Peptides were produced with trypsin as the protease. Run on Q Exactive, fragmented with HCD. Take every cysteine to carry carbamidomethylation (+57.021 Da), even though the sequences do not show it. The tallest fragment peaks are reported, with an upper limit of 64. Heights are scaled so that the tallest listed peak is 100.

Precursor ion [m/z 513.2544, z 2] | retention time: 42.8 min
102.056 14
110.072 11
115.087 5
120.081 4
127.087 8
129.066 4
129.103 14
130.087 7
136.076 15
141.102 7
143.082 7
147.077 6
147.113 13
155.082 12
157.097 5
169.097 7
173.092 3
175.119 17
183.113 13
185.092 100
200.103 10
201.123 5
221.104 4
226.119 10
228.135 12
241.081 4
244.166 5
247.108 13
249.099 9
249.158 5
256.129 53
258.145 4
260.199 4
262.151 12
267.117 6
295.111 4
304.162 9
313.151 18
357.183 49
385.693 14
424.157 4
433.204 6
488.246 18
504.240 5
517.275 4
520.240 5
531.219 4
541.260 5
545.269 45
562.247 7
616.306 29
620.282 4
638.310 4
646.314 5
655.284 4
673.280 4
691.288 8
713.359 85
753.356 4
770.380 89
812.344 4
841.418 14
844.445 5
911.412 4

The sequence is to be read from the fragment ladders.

The precursor has m/z 513.2544 and charge 2+, which gives a neutral mass of 1024.494 Da.

y series, read from the C-terminus, starting from water plus a proton (19.018):
y1 175.119: +156.101 = R
y2 262.151: +87.032 = S
y4 488.246: +226.095 = possibly E + P (order not shown)
y5 545.269: +57.023 = G
y6 616.306: +71.037 = A
y7 713.359: +97.053 = P
y8 770.380: +57.021 = G
y9 841.418: +71.038 = A
Gap between the last y ion and the whole peptide (MH+): 184.08 = possibly P + S (order not shown)

Start at 1.007 (a proton) and follow the b series from the N-terminus:
b2 185.092: +184.085 = possibly P + S (order not shown)
b3 256.129: +71.037 = A
b4 313.151: +57.022 = G

The steps fix {184.085}AGPAG{226.095}SR, where a mass stands for residues that they leave open.

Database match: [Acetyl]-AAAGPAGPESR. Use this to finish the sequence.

- [Acetyl]-AA: calculated 184.085, observed 184.085
- PE: calculated 226.095, observed 226.095
Whole peptide: calculated 1024.494 Da, measured 1024.494.

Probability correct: 99%
Assignments: 102.056 [E immonium], 115.087 [int. AA-CO], 127.087 [int. GP-CO], 129.066 [int. AG], 141.102 [int. PA-CO], 143.082 [int. AA], 155.082 [int. GP], 157.097 [a2], 169.097 [int. PA], 175.119 [y1], 185.092 [b2], 200.103 [int. AAG], 226.119 [int. AGP], 228.135 [a3], 256.129 [b3], 262.151 [y2], 313.151 [b4], 357.183 [y7++], 385.693 [y8++], 488.246 [y4], 545.269 [y5], 616.306 [y6], 713.359 [y7], 753.356 [y8-NH3], 770.380 [y8], 841.418 [y9]